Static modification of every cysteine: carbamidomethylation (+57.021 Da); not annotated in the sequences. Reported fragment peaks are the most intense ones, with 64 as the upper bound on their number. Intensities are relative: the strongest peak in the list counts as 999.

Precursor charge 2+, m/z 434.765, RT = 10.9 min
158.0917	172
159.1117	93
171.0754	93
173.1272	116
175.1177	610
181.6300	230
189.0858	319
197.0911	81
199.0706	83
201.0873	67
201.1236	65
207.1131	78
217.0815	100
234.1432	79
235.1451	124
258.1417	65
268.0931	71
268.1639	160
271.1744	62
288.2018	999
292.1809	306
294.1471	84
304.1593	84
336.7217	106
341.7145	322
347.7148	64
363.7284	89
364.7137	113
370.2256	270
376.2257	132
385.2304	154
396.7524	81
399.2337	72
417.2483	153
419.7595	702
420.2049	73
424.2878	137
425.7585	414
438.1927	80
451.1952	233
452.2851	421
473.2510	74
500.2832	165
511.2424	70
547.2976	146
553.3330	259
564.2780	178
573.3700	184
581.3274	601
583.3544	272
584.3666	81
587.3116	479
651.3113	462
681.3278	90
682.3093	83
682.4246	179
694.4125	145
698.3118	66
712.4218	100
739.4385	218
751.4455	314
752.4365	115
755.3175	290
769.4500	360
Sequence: IPLQELR (tentative, 45%)
Observed mass: 867.515 Da
Fragment matches:
158.0917	172 (y1-NH3)
159.1117	93 (n/a)
171.0754	93 (n/a)
173.1272	116 (n/a)
175.1177	610 (y1)
181.6300	230 (n/a)
189.0858	319 (n/a)
197.0911	81 (n/a)
199.0706	83 (n/a)
201.0873	67 (n/a)
201.1236	65 (n/a)
207.1131	78 (n/a)
217.0815	100 (n/a)
234.1432	79 (n/a)
235.1451	124 (n/a)
258.1417	65 (n/a)
268.0931	71 (n/a)
268.1639	160 (n/a)
271.1744	62 (y2-NH3)
288.2018	999 (y2)
292.1809	306 (n/a)
294.1471	84 (n/a)
304.1593	84 (n/a)
336.7217	106 (n/a)
341.7145	322 (n/a)
347.7148	64 (n/a)
363.7284	89 (n/a)
364.7137	113 (n/a)
370.2256	270 (n/a)
376.2257	132 (n/a)
385.2304	154 (n/a)
396.7524	81 (n/a)
399.2337	72 (y3-H2O)
417.2483	153 (y3)
419.7595	702 (n/a)
420.2049	73 (n/a)
424.2878	137 (a4)
425.7585	414 (p-H2O(2+))
438.1927	80 (n/a)
451.1952	233 (n/a)
452.2851	421 (b4)
473.2510	74 (n/a)
500.2832	165 (n/a)
511.2424	70 (n/a)
547.2976	146 (n/a)
553.3330	259 (a5)
564.2780	178 (n/a)
573.3700	184 (n/a)
581.3274	601 (b5)
583.3544	272 (n/a)
584.3666	81 (n/a)
587.3116	479 (n/a)
651.3113	462 (n/a)
681.3278	90 (n/a)
682.3093	83 (n/a)
682.4246	179 (n/a)
694.4125	145 (b6)
698.3118	66 (n/a)
712.4218	100 (n/a)
739.4385	218 (n/a)
751.4455	314 (n/a)
752.4365	115 (n/a)
755.3175	290 (n/a)
769.4500	360 (n/a)

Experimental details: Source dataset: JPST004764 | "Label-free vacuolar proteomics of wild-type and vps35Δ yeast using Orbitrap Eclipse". The sample material stems from Saccharomyces cerevisiae. The sample: strain: BY4741; material: isolated vacuoles; genotype: vps35 deletion; time: stationary phase. Proteins were cut into peptides with trypsin. Note that the data were acquired on Orbitrap Eclipse with HCD fragmentation.